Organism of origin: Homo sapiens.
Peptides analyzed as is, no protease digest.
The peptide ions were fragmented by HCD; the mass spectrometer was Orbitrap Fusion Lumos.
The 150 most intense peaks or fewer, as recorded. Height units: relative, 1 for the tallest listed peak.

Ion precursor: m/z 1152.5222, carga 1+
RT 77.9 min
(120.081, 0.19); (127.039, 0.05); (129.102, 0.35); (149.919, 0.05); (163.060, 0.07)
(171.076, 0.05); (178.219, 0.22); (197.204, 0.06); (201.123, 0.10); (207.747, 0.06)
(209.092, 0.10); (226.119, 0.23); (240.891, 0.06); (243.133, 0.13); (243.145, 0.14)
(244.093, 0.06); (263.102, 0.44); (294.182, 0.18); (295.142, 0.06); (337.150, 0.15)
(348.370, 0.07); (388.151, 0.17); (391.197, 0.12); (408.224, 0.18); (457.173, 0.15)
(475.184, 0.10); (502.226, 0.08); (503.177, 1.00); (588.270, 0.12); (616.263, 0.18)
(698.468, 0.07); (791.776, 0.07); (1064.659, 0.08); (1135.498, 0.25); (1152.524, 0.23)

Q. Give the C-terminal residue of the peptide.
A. Phenylalanine, symbol F.

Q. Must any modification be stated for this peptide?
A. Yes. Present: cyclisation to pyroglutamate on the N-terminus.

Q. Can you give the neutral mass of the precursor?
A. Result 1151.515 Da; calc: (m/z − 1.00728) × 1.

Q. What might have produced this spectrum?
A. (pyro)-QEFDLENKF (prob. 99%)

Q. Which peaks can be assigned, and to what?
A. y2+ at 294.182 | y3+ at 408.224 | b3+ at 388.151 | b4+ at 503.177 | b5+ at 616.263 | a4+ at 475.184 | a5+ at 588.270 | p-NH3+ at 1135.498 | p+ at 1152.524 | imm(F) at 120.081